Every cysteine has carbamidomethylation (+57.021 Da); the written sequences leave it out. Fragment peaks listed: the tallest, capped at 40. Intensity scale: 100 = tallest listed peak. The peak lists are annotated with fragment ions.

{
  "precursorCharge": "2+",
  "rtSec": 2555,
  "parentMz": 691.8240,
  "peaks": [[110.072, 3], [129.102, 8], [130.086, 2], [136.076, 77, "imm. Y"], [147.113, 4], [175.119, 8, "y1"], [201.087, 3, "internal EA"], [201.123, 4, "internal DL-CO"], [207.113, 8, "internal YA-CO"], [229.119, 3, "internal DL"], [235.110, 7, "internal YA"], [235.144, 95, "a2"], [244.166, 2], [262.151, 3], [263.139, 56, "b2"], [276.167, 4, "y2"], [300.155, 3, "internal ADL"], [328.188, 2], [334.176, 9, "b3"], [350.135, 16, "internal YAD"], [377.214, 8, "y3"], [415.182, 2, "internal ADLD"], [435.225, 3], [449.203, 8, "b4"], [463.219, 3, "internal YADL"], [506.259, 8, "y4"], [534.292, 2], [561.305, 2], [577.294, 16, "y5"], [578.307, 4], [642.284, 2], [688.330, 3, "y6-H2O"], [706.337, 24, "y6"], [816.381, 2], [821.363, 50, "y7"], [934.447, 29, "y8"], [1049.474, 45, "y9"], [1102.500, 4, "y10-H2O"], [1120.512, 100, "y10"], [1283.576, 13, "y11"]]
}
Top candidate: VYADLDEAETTR
Confidence: 0.99
Modified residues: none
Precursor mass error: -1.9 ppm
Backbone bonds with an ion: 11 of 11
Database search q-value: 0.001
Residues the ladder does not order: none

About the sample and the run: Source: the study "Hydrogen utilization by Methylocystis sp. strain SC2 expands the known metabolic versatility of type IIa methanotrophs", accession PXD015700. Source organism: Methylocystis hydrogenophila. The digesting enzyme was trypsin. Note that the instrument was Q Exactive.